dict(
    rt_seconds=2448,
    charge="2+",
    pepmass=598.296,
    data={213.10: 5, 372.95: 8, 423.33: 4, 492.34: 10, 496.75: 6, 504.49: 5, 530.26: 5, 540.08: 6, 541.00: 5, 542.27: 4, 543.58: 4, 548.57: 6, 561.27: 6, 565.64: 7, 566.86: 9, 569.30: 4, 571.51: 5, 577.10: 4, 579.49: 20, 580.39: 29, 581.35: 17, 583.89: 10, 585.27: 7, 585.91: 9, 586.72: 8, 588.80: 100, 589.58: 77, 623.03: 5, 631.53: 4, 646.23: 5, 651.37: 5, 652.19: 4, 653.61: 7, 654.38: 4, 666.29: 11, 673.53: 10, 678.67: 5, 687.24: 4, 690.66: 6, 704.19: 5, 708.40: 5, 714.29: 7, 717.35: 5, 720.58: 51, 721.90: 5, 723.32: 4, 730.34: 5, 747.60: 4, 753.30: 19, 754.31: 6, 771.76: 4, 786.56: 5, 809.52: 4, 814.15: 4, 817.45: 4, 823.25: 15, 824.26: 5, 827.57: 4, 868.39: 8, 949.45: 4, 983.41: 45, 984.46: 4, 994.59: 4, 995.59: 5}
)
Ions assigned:
* 588.80 = prec-H2O++
* 983.41 = y9+
* 579.49 = y5+
* 753.30 = y7+
* 666.29 = y6+
* 492.34 = y4+
* 868.39 = y8+
* 754.31 = y7+ M+1
* 561.27 = y5-H2O+
* 530.26 = b5+
* 213.10 = b2+
* 704.19 = b7+
* 984.46 = y9+ M+1
Best hit: VLDDSSSPFTK - 0.99
Formula: C52H82N12O20 | Monoisotopic mass: 1194.5768 Da | Cleavages seen: 6 of 10 | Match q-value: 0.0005 | Measured neutral mass: 1194.577 Da | Stretches of unproven order: V1-L2, P8-K11

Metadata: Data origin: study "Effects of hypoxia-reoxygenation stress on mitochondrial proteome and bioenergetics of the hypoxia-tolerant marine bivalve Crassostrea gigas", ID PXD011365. Sample source (organism): Magallana gigas. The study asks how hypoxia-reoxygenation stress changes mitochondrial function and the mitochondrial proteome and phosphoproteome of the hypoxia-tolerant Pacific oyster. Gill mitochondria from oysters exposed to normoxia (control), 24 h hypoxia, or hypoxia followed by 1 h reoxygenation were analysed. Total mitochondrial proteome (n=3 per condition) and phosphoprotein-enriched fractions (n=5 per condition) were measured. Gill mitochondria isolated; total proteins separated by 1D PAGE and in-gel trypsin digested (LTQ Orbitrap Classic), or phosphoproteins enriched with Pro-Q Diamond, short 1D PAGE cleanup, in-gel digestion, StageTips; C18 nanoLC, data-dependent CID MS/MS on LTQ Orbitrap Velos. Experimental condition: material: gill mitochondria. Digestion was done with trypsin. The fragmentation method was CID. MS2 resolution: low (0.5 m/z tolerance).